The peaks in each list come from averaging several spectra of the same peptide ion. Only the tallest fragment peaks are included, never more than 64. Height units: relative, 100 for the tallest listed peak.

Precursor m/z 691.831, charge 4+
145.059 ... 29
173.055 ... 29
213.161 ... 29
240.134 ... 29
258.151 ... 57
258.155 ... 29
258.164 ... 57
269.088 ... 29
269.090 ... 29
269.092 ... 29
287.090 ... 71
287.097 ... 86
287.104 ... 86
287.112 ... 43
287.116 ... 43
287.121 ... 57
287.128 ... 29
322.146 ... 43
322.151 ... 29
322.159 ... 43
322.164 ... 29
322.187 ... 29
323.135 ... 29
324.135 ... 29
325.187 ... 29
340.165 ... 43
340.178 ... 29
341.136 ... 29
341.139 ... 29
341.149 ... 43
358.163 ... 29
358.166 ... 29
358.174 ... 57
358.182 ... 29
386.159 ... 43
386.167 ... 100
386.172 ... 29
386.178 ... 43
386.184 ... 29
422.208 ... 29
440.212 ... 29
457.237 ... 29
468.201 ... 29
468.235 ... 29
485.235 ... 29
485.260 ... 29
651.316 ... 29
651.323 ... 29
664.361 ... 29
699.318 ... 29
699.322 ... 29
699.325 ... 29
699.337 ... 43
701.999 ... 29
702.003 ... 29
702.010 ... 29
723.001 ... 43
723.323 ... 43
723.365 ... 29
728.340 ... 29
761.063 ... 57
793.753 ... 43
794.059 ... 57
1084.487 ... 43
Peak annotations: y2+ +M(ox)R = 322.151, y5+ +YKD = 728.340, y10++ = 723.323, y16+++ = 699.322, y17+++ +A = 723.001, b2+ +DG = 173.055, b3+ +N = 287.097, b4+ +V = 386.167, b5+ +V = 485.235, y2-CH4SO+ = 258.155, b3-H2O+ = 269.088, a2+ = 145.059, a4+ = 358.174, a5+ = 457.237, int. APA = 240.134, int. PANPRD = 651.323
Sequence: DGNVVLAPANPRDEHQHWYKDM(ox)R
Chance of being right: 90%
Formula: C119H178N38O37S | Monoisotopic mass: 2763.2936 Da | Explained intensity: 27% | Residues whose order the peaks leave open: D1-G2, P8-D13, E14-W18, Y19-D21, M22-R23

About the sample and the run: The sample under study is from Zea mays. Fragmentation mode: CID.